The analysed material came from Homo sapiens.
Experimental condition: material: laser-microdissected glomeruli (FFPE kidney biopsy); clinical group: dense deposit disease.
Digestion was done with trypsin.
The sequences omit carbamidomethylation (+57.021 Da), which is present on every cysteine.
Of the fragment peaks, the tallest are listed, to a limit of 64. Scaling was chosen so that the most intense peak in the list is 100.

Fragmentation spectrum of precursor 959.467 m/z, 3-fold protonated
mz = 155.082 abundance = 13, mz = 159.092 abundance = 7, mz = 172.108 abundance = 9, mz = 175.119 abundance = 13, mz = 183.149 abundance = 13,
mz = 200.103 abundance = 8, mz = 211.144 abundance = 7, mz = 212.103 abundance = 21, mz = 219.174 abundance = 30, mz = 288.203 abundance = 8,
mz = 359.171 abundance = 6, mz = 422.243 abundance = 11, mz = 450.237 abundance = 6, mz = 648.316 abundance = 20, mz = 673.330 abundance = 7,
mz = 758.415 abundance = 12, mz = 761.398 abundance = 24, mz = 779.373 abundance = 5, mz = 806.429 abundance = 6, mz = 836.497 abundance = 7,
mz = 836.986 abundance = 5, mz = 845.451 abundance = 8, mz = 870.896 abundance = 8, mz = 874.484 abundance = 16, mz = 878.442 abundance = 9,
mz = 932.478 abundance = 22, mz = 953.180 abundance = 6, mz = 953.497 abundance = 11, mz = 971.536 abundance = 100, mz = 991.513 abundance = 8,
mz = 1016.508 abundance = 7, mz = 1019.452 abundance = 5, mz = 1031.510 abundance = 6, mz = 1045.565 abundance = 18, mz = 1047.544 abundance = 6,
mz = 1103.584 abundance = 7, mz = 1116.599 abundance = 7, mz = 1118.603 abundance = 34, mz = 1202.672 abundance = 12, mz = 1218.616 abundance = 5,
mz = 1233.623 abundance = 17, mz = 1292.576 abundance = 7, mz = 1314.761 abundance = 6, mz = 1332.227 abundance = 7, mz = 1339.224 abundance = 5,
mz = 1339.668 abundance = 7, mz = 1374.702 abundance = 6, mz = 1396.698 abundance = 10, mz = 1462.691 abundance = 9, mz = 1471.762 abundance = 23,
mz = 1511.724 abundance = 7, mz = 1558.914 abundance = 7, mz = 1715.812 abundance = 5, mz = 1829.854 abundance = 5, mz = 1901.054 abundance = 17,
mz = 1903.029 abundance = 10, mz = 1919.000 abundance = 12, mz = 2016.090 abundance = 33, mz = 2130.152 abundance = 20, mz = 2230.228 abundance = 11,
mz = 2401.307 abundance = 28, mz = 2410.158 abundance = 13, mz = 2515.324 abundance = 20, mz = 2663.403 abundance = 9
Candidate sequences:
#1 QAGPICLVAHNGFDYDFPLLCAELR (very high)
Chemical formula: C129H194N34O37S2 | Monoisotopic mass: 2875.3786 Da | Cleavages seen: 15 of 24 | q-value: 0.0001 | Species: Homo sapiens | Measured neutral mass: 2875.379 Da
Ions assigned: 175.119 y1+ | 288.203 y2+ | 648.316 y5+ | 761.398 y6+ | 874.484 y7+ | 971.536 y8+ | 1118.603 y9+ | 1233.623 y10+ | 1396.698 y11+ | 1511.724 y12+ | 1715.812 y14+ | 1829.854 y15+ | 2410.158 y20+ | 200.103 b2+ | 1047.544 b10+ | 1218.616 b12+ | 450.237 b5-NH3+ | 1462.691 b14-H2O+ | 870.896 b16-H2O++ | 172.108 a2+